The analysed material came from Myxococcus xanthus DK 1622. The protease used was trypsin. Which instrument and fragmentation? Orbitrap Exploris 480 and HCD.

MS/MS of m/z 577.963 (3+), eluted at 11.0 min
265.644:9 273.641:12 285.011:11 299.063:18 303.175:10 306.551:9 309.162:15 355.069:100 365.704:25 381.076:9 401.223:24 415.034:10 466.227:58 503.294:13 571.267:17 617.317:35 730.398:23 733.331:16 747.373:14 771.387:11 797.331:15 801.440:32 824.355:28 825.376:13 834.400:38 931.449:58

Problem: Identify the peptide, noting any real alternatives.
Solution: VTHAHALAPSEDTVQR
Probability: 0.99
Lower-ranked matches: none

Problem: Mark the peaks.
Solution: 303.175 (y2), 503.294 (y4), 747.373 (y6), 834.400 (y7), 931.449 (y8), 466.227 (y8(2+)), 273.641 (b5(2+)), 617.317 (b6), 309.162 (b6(2+)), 730.398 (b7), 365.704 (b7(2+)), 801.440 (b8), 401.223 (b8(2+))

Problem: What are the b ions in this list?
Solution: b5, b6, b7 and b8.

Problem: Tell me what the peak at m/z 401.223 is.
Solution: Assignment for m/z 401.223: b8(2+), i.e. the first 8 residues (VTHAHALA), charge 2+.

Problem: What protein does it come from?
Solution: Tetratricopeptide repeat protein (MXAN_6419, Q1CYI0), residues 1657 to 1672.